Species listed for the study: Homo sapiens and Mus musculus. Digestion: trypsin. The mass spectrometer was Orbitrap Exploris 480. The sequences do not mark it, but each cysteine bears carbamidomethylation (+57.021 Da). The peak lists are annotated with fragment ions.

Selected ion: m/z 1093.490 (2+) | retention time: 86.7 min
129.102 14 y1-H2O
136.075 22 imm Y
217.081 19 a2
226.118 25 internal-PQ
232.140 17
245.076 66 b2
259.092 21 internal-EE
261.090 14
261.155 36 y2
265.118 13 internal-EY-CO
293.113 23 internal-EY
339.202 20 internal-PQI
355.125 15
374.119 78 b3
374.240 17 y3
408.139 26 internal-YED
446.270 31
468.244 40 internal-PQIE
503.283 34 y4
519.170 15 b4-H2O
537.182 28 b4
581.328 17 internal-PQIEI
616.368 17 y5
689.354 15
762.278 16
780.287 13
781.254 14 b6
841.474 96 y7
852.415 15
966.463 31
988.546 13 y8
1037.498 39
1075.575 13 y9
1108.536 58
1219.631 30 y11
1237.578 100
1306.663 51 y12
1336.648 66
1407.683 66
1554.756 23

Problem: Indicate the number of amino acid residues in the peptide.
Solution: 19 amino acid residues.

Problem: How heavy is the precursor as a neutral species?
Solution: With 1.00728 as the proton mass, (m/z − 1.00728) × 2 = 2184.965 Da.

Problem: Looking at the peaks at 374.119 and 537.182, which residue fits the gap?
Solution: Measured gap 163.063 versus residue mass 163.063: a match to tyrosine (Y).

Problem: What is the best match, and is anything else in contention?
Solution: DEEYEDVSGSSFPQIEINK
Posterior probability: 99%
Alternatives: n/a

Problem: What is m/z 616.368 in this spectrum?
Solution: The annotation at m/z 616.368 is y5, which stands for the last 5 residues (IEINK), charge 1+.